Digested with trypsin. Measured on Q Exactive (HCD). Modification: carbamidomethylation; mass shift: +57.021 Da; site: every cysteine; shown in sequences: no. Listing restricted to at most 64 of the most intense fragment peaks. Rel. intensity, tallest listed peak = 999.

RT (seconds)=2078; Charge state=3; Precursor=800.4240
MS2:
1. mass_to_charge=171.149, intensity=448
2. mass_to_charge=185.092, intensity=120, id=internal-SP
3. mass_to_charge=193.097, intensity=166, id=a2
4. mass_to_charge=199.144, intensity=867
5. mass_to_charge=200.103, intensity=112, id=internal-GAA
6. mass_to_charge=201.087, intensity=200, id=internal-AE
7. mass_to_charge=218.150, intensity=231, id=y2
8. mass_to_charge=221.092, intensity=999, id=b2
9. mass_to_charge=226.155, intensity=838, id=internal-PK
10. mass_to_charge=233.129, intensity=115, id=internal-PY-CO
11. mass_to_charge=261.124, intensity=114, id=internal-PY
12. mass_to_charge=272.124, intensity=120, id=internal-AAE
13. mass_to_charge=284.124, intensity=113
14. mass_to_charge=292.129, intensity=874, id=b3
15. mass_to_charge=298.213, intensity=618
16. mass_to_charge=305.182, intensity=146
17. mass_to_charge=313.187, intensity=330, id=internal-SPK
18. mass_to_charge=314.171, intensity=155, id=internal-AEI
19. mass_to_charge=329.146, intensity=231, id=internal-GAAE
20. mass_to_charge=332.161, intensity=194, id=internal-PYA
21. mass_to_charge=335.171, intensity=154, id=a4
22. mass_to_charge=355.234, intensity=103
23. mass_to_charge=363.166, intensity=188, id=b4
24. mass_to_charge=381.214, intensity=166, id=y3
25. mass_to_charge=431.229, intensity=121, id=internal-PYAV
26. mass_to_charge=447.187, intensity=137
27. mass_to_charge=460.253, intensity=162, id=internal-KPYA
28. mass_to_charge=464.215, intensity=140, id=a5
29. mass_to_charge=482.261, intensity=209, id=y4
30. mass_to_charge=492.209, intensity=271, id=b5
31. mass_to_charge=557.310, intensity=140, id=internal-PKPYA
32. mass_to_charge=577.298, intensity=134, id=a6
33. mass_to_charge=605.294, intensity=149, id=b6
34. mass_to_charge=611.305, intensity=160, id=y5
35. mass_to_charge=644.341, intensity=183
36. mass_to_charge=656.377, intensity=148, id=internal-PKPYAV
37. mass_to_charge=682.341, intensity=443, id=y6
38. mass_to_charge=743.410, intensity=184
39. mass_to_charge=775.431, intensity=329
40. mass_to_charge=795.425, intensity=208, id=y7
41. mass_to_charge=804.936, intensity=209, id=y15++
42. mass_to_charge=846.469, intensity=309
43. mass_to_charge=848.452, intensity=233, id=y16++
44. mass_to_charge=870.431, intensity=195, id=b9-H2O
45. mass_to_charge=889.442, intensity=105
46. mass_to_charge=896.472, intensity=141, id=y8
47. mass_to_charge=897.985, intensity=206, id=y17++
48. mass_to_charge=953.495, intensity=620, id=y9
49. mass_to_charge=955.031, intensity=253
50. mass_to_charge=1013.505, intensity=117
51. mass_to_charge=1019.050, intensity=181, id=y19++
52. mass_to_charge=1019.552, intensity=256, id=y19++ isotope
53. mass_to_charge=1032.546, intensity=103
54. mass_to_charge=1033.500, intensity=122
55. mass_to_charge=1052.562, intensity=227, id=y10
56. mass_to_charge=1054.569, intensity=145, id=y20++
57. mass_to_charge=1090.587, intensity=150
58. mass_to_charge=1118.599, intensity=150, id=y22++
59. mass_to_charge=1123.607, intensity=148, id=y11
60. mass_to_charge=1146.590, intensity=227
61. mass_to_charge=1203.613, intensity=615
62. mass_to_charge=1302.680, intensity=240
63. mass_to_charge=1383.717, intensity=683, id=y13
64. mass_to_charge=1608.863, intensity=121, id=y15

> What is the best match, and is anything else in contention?
YGAAEIVSPKPYAVGTIAETYAK (firm, 99%)